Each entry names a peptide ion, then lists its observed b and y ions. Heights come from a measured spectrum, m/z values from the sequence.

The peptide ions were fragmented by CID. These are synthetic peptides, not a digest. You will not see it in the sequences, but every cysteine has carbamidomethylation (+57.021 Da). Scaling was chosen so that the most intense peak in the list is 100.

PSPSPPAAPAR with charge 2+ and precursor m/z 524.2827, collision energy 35
175.119 = 1 <y1>
185.092 = 5 <b2>
243.145 = 1 <y5++>
246.156 = 1 <y2>
282.145 = 1 <b3>
291.672 = 1 <y6++>
340.198 = 52 <y7++>
343.209 = 1 <y3>
369.177 = 9 <b4>
383.714 = 1 <y8++>
414.246 = 1 <y4>
432.240 = 100 <y9++>
466.230 = 2 <b5>
475.756 = 7 <y10++>
485.283 = 1 <y5>
582.336 = 3 <y6>
634.320 = 1 <b7>
679.389 = 23 <y7>
705.357 = 1 <b8>
766.421 = 3 <y8>
863.473 = 17 <y9>
873.446 = 1 <b10>
950.505 = 1 <y10>

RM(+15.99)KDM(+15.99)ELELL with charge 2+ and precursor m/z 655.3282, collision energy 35
245.186 = 5 <y2>
304.144 = 3 <b2>
347.654 = 1 <b5++>
374.229 = 2 <y3>
412.175 = 4 <b6++>
432.239 = 2 <b3>
468.717 = 18 <b7++>
487.313 = 6 <y4>
503.760 = 1 <y8++>
533.239 = 39 <b8++>
547.266 = 12 <b4>
577.278 = 1 <y9++>
589.781 = 100 <b9++>
616.355 = 1 <y5>
694.301 = 3 <b5>
763.391 = 4 <y6>
823.344 = 5 <b6>
878.418 = 1 <y7>
936.428 = 12 <b7>
1006.513 = 1 <y8>
1065.470 = 7 <b8>
1153.548 = 1 <y9>
1178.554 = 1 <b9>

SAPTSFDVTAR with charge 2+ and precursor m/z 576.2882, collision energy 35
175.119 = 1 <y1>
246.156 = 1 <y2>
256.129 = 1 <b3>
281.153 = 1 <y5++>
347.204 = 1 <y3>
354.687 = 1 <y6++>
357.177 = 1 <b4>
398.203 = 1 <y7++>
444.209 = 1 <b5>
446.272 = 1 <y4>
497.254 = 100 <y9++>
532.772 = 1 <y10++>
561.299 = 2 <y5>
591.277 = 1 <b6>
706.304 = 1 <b7>
708.367 = 4 <y6>
795.400 = 3 <y7>
805.373 = 1 <b8>
896.447 = 1 <y8>
906.420 = 1 <b9>
977.457 = 1 <b10>
993.500 = 3 <y9>
1064.537 = 1 <y10>

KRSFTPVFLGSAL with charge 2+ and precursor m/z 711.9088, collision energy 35
203.139 = 1 <y2>
285.203 = 1 <b2>
290.171 = 1 <y3>
347.193 = 3 <y4>
359.206 = 1 <b6++>
372.235 = 1 <b3>
408.740 = 2 <b7++>
460.277 = 10 <y5>
482.274 = 5 <b8++>
519.304 = 4 <b4>
538.816 = 29 <b9++>
567.327 = 9 <b10++>
607.345 = 12 <y6>
610.843 = 42 <b11++>
620.352 = 17 <b5>
646.362 = 100 <b12++>
647.861 = 2 <y12++>
706.413 = 1 <y7>
717.404 = 1 <b6>
803.466 = 18 <y8>
816.473 = 38 <b7>
904.514 = 3 <y9>
963.541 = 40 <b8>
1051.582 = 1 <y10>
1076.625 = 30 <b9>
1133.647 = 7 <b10>
1138.614 = 1 <y11>
1220.679 = 1 <b11>
1291.716 = 1 <b12>
1294.715 = 5 <y12>

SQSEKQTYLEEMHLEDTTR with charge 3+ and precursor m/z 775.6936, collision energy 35
276.167 = 7 <y2>
280.637 = 2 <b5++>
303.130 = 7 <b3>
311.146 = 6 <y5++>
377.214 = 30 <y3>
395.190 = 2 <b7++>
432.173 = 9 <b4>
436.217 = 32 <y7++>
492.241 = 22 <y4>
501.737 = 19 <y8++>
533.264 = 12 <b9++>
560.267 = 10 <b5>
566.259 = 10 <y9++>
597.786 = 12 <b10++>
621.284 = 56 <y5>
630.780 = 14 <y10++>
662.307 = 33 <b11++>
687.322 = 26 <y11++>
688.326 = 45 <b6>
727.827 = 31 <b12++>
734.368 = 100 <y6>
796.357 = 24 <b13++>
819.377 = 15 <y13++>
852.898 = 31 <b14++>
871.427 = 45 <y7>
883.407 = 27 <y14++>
917.420 = 31 <b15++>
947.454 = 50 <y15++>
974.933 = 58 <b16++>
1002.467 = 35 <y8>
1011.975 = 32 <y16++>
1025.457 = 16 <b17++>
1055.491 = 68 <y17++>
1065.521 = 10 <b9>
1075.981 = 13 <b18++>
1131.510 = 12 <y9>
1194.564 = 8 <b10>
1260.552 = 13 <y10>
1323.606 = 8 <b11>
1373.637 = 5 <y11>
1454.647 = 13 <b12>
1765.806 = 1 <y14>
1893.901 = 1 <y15>

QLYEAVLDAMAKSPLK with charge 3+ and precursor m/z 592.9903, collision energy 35
179.128 = 1 <y3++>
222.644 = 1 <y4++>
242.150 = 4 <b2>
260.197 = 1 <y2>
286.692 = 1 <y5++>
322.211 = 2 <y6++>
357.250 = 2 <y3>
405.213 = 2 <b3>
423.249 = 22 <y8++>
444.282 = 17 <y4>
480.763 = 20 <y9++>
534.256 = 2 <b4>
537.305 = 52 <y10++>
572.377 = 5 <y5>
622.358 = 100 <y12++>
643.414 = 6 <y6>
667.345 = 1 <b12++>
686.879 = 98 <y13++>
704.361 = 1 <b6>
710.861 = 1 <b13++>
759.387 = 2 <b14++>
768.411 = 97 <y14++>
774.454 = 6 <y7>
815.929 = 3 <b15++>
817.445 = 1 <b7>
824.953 = 6 <y15++>
845.491 = 1 <y8>
932.472 = 1 <b8>
960.518 = 1 <y9>
1003.509 = 1 <b9>
1073.602 = 1 <y10>
1134.550 = 1 <b10>
1205.587 = 1 <b11>
1333.682 = 1 <b12>
1420.714 = 1 <b13>

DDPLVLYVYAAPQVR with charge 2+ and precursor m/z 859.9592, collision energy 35
274.187 = 1 <y2>
328.114 = 1 <b3>
402.246 = 1 <y3>
402.722 = 1 <y7++>
441.198 = 2 <b4>
499.299 = 100 <y4>
533.788 = 1 <y9++>
540.266 = 6 <b5>
570.336 = 51 <y5>
641.373 = 16 <y6>
653.350 = 10 <b6>
696.406 = 1 <y12++>
744.932 = 3 <y13++>
804.436 = 22 <y7>
816.414 = 10 <b7>
903.505 = 10 <y8>
915.482 = 22 <b8>
1066.568 = 11 <y9>
1078.546 = 16 <b9>
1149.583 = 48 <b10>
1179.652 = 11 <y10>
1220.620 = 96 <b11>
1278.720 = 1 <y11>
1317.672 = 1 <b12>
1445.731 = 1 <b13>
1544.800 = 2 <b14>

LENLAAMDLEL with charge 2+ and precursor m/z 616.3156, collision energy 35
243.134 = 22 <b2>
261.145 = 14 <y2>
357.177 = 16 <b3>
374.229 = 13 <y3>
470.261 = 20 <b4>
489.255 = 70 <y4>
541.298 = 100 <b5>
691.333 = 23 <y6>
743.376 = 43 <b7>
762.370 = 41 <y7>
858.403 = 35 <b8>
875.454 = 6 <y8>
971.487 = 21 <b9>
989.497 = 7 <y9>
1100.529 = 14 <b10>
1118.540 = 5 <y10>

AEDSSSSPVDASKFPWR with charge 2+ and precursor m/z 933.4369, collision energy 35
316.114 = 2 <b3>
361.198 = 1 <y2>
403.146 = 3 <b4>
458.251 = 38 <y3>
490.178 = 3 <b5>
503.759 = 2 <y8++>
553.293 = 2 <y9++>
577.210 = 3 <b6>
601.819 = 12 <y10++>
605.319 = 40 <y4>
631.281 = 1 <b13++>
645.336 = 7 <y11++>
664.242 = 5 <b7>
688.852 = 16 <y12++>
704.815 = 4 <b14++>
732.367 = 10 <y13++>
733.414 = 13 <y5>
753.341 = 2 <b15++>
761.295 = 4 <b8>
775.884 = 59 <y14++>
820.446 = 26 <y6>
833.397 = 67 <y15++>
846.381 = 4 <b16++>
860.363 = 14 <b9>
891.484 = 78 <y7>
897.918 = 27 <y16++>
975.390 = 15 <b10>
1006.510 = 29 <y8>
1046.427 = 6 <b11>
1105.579 = 8 <y9>
1133.459 = 5 <b12>
1202.632 = 100 <y10>
1261.554 = 8 <b13>
1289.664 = 23 <y11>
1376.696 = 15 <y12>
1408.623 = 22 <b14>
1463.728 = 5 <y13>
1505.675 = 1 <b15>
1665.787 = 2 <y15>
1691.755 = 6 <b16>